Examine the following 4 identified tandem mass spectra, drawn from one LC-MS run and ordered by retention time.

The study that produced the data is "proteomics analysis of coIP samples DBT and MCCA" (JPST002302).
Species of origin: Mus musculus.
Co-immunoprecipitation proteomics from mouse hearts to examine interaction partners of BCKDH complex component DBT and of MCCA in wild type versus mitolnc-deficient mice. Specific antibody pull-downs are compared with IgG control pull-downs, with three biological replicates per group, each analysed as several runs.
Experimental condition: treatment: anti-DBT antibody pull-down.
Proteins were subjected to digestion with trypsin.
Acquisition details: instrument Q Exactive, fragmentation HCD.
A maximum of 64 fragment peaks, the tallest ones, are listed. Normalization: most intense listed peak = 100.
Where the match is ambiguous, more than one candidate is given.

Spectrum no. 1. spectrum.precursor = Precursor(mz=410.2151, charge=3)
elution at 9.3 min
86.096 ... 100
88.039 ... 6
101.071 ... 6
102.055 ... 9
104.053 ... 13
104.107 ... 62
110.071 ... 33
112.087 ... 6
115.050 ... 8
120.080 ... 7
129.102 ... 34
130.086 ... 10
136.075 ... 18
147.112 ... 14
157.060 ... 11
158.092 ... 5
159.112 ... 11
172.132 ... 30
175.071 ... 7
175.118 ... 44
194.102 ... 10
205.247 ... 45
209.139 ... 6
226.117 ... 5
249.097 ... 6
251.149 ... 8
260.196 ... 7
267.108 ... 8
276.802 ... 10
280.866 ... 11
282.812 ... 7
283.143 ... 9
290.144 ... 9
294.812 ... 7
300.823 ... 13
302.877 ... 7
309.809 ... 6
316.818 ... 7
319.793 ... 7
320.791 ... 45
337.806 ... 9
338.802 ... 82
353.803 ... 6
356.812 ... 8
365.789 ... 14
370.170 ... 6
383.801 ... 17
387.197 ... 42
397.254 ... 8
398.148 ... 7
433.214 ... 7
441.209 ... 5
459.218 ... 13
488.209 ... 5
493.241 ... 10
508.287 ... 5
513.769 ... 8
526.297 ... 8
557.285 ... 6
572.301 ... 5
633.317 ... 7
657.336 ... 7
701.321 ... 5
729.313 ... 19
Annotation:
y1 +K: 147.112
y2 +I: 260.196
y3 +H: 397.254
y4 +E: 526.297
y5 +M: 657.336
b4: 459.218
b5 +I: 572.301
y1-H2O: 129.102
y1-NH3: 130.086
y4-H2O: 508.287
b4-H2O: 441.209
internal-MEH: 398.148
imm L/I: 86.096
imm E: 102.055
imm M: 104.053
imm H: 110.071
What it could be:
1) SNKEIMEHIK | near certain
Calculated mass: 1227.6282 Da
Bond coverage: 6 of 9
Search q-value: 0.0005
From protein: Small ribosomal subunit protein mS25 (Mrps25, Q9D125)

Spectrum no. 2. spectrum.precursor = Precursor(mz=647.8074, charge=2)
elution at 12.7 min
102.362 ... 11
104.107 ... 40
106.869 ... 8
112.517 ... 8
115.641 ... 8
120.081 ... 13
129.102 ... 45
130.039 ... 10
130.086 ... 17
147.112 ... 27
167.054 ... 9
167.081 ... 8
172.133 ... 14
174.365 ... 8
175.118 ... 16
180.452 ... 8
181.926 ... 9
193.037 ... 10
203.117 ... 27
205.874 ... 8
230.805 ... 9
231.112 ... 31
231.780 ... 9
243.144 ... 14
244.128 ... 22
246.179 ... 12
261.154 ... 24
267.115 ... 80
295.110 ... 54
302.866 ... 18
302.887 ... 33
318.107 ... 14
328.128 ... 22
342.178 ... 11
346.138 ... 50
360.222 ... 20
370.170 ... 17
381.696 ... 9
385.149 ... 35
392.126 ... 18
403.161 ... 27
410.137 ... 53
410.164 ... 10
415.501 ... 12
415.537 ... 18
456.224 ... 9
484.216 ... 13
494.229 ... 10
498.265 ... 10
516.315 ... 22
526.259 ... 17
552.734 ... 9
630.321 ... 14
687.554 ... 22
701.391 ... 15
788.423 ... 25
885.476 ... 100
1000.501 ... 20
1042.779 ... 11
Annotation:
y1 +K: 147.112
y2 +N: 261.154
y3 +V: 360.222
y5 +GV: 516.315
y7 +GQ: 701.391
y8 +S: 788.423
y9 +P: 885.476
y10 +D: 1000.501
b2 +M[Oxidation]F: 295.110
b3 +D: 410.137
y1-H2O: 129.102
y1-NH3: 130.086
y2-H2O: 243.144
y2-NH3: 244.128
b2-CH4SO: 231.112
b3-CH4SO: 346.138
b3-H2O: 392.126
a2: 267.115
internal-GQGV: 342.178
internal-PSGQ: 370.170
internal-PSGQGV: 526.259
imm F: 120.081
What it could be:
1) M[Oxidation]FDPSGQGVVNK | near certain
Calculated mass: 1293.6023 Da
Bond coverage: 8 of 11
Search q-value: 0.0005
From protein: Myosin regulatory light chain 2, atrial isoform (Myl7, Q9QVP4)

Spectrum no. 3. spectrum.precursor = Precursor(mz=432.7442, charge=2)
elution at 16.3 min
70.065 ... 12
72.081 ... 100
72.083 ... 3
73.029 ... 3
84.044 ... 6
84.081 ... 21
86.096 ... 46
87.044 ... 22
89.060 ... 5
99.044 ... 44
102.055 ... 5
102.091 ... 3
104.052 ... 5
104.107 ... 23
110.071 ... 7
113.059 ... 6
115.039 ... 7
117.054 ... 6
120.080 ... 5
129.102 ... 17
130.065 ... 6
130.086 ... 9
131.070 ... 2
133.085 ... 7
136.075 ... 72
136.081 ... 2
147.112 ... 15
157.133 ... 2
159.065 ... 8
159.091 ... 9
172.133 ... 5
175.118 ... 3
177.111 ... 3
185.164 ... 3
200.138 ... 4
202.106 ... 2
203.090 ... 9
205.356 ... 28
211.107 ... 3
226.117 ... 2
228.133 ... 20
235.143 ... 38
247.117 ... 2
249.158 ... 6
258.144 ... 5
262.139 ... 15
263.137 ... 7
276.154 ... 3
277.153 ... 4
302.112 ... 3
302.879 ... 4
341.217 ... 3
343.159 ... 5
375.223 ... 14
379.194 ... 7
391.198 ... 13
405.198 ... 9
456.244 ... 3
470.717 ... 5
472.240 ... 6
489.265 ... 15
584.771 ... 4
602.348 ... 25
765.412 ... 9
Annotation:
y1 +K: 147.112
y2 +D: 262.139
y3 +L: 375.223
y4 +N: 489.265
y5 +I: 602.348
y6 +Y: 765.412
b2 +VY: 263.137
y1-H2O: 129.102
y1-NH3: 130.086
y4-NH3: 472.240
a2: 235.143
internal-IN-CO: 200.138
internal-IN: 228.133
internal-YI-CO: 249.158
internal-YI: 277.153
internal-INL: 341.217
internal-NLD: 343.159
internal-YIN: 391.198
internal-INLD: 456.244
imm V: 72.081
imm K-NH3: 84.081
imm L/I: 86.096
imm Y: 136.075
What it could be:
1) VYINLDK | very likely
Calculated mass: 863.4753 Da
Bond coverage: 6 of 6
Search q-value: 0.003
From protein: NADH dehydrogenase [ubiquinone] iron-sulfur protein 6, mitochondrial (Ndufs6, P52503)

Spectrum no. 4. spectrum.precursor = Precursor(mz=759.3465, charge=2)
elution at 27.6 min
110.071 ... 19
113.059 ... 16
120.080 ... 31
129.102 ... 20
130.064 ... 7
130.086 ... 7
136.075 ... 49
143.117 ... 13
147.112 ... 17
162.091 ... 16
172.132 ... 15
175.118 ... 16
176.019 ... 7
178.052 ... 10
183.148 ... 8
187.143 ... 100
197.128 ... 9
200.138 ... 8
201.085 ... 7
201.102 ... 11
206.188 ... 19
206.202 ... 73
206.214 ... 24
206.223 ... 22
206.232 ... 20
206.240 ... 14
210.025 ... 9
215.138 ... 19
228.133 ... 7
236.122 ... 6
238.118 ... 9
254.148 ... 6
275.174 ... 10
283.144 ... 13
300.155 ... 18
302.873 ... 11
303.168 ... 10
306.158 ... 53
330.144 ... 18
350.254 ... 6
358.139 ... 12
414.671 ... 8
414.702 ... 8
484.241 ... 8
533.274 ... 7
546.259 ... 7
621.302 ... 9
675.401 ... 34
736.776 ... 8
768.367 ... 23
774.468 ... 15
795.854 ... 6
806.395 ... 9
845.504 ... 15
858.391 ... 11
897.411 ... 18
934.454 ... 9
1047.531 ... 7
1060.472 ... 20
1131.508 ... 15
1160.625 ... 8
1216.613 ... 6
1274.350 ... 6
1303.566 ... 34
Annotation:
y1 +R: 175.118
y2 +M: 306.158
y5 +TVD: 621.302
y6 +F: 768.367
y8 +YE: 1060.472
y9 +A: 1131.508
y11 +GD: 1303.566
b2 +TL: 215.138
b2-H2O: 197.128
b3-H2O: 254.148
a2: 187.143
imm F: 120.080
imm Y: 136.075
What it could be:
1) TLGDAYEFTVDMR | near certain
Calculated mass: 1516.6868 Da
Bond coverage: 7 of 12
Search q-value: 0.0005
From protein: Heat shock protein beta-7 (Hspb7, P35385)